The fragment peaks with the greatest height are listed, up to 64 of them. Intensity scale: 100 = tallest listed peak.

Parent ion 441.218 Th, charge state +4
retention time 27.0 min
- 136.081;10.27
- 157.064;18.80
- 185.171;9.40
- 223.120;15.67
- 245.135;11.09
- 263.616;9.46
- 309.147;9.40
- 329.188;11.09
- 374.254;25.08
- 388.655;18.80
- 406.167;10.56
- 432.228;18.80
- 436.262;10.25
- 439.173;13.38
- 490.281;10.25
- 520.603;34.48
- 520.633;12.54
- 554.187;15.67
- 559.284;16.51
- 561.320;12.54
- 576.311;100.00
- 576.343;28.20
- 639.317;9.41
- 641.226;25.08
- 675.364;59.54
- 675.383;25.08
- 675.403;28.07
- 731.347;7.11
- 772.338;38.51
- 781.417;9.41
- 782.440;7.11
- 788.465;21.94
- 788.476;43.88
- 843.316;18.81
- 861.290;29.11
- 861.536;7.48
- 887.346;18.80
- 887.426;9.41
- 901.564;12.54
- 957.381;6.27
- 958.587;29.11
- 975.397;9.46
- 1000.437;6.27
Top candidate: SDGHEDYGLLVSDKAR, probability 0.99
Share of listed intensity explained: 44%
Observed mass: 1760.843 Da
Fragment annotation:
ion	m/z
y3	374.254
y4 2+	245.135
y5	576.311
y6	675.383
y7	788.465
y8	901.564
y9	958.587
y10 2+	561.320
y14 3+	520.603
b6	641.226
b8	861.290
y5-NH3	559.284
y6-H2O 2+	329.188
b8-H2O	843.316

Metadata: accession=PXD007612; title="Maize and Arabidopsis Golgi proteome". The study's record names Arabidopsis thaliana and Zea mays. The protease here was trypsin. The spectra were recorded on TripleTOF 5600.